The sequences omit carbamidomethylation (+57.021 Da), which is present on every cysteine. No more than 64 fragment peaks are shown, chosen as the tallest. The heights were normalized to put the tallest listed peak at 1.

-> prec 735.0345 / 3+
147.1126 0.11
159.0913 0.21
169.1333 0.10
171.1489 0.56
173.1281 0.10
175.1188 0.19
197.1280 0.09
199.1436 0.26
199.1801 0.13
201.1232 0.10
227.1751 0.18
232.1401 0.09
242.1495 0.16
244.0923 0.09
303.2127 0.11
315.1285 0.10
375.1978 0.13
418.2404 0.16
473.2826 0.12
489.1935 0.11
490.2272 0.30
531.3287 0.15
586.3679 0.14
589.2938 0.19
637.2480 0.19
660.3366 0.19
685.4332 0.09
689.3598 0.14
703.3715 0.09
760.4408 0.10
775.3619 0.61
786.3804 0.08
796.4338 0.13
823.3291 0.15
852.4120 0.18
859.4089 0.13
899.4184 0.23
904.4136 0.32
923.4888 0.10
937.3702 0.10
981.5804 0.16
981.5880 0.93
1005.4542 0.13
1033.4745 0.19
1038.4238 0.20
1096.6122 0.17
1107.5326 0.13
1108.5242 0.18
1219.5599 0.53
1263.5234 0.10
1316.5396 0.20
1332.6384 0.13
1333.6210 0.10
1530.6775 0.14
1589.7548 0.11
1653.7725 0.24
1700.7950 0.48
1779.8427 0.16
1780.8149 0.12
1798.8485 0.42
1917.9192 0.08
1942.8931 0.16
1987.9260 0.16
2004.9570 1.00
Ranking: {"VVSSLQQEIWEEEDLN(+0.98)RK": "near certain, 99%"}
Molecular formula: C95H151N25O35
Calculated mass: 2202.0804 Da
Intensity explained: 34%
Backbone bonds with an ion: 11 of 17
Taxon: Homo sapiens
Neutral mass: 2202.082 Da
Order taken from the database: S4-L5, Q7-E8, E11-D14
Assigned peaks:
147.1126 0.11 [y1]
159.0913 0.21 [imm W]
169.1333 0.10 [?]
171.1489 0.56 [a2]
173.1281 0.10 [?]
175.1188 0.19 [?]
197.1280 0.09 [?]
199.1436 0.26 [b2]
199.1801 0.13 [?]
201.1232 0.10 [?]
227.1751 0.18 [?]
232.1401 0.09 [?]
242.1495 0.16 [?]
244.0923 0.09 [?]
303.2127 0.11 [y2]
315.1285 0.10 [?]
375.1978 0.13 [?]
418.2404 0.16 [y3]
473.2826 0.12 [?]
489.1935 0.11 [?]
490.2272 0.30 [?]
531.3287 0.15 [y4]
586.3679 0.14 [?]
589.2938 0.19 [?]
637.2480 0.19 [?]
660.3366 0.19 [?]
685.4332 0.09 [?]
689.3598 0.14 [?]
703.3715 0.09 [?]
760.4408 0.10 [?]
775.3619 0.61 [?]
786.3804 0.08 [y12-18^2]
796.4338 0.13 [?]
823.3291 0.15 [?]
852.4120 0.18 [?]
859.4089 0.13 [y13^2]
899.4184 0.23 [?]
904.4136 0.32 [?]
923.4888 0.10 [?]
937.3702 0.10 [?]
981.5804 0.16 [?]
981.5880 0.93 [?]
1005.4542 0.13 [?]
1033.4745 0.19 [y8]
1038.4238 0.20 [?]
1096.6122 0.17 [?]
1107.5326 0.13 [?]
1108.5242 0.18 [?]
1219.5599 0.53 [y9]
1263.5234 0.10 [?]
1316.5396 0.20 [?]
1332.6384 0.13 [y10]
1333.6210 0.10 [?]
1530.6775 0.14 [?]
1589.7548 0.11 [y12]
1653.7725 0.24 [?]
1700.7950 0.48 [y13-17]
1779.8427 0.16 [?]
1780.8149 0.12 [?]
1798.8485 0.42 [?]
1917.9192 0.08 [y15]
1942.8931 0.16 [?]
1987.9260 0.16 [y16-17]
2004.9570 1.00 [y16]

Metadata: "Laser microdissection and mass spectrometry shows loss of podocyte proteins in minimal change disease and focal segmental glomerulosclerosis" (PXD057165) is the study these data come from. The sample was taken from Homo sapiens. Recorded for this sample: material: kidney glomeruli (laser-microdissected, FFPE biopsy); clinical group: membranous nephropathy. Digestion: trypsin. The measurements were made on Q Exactive.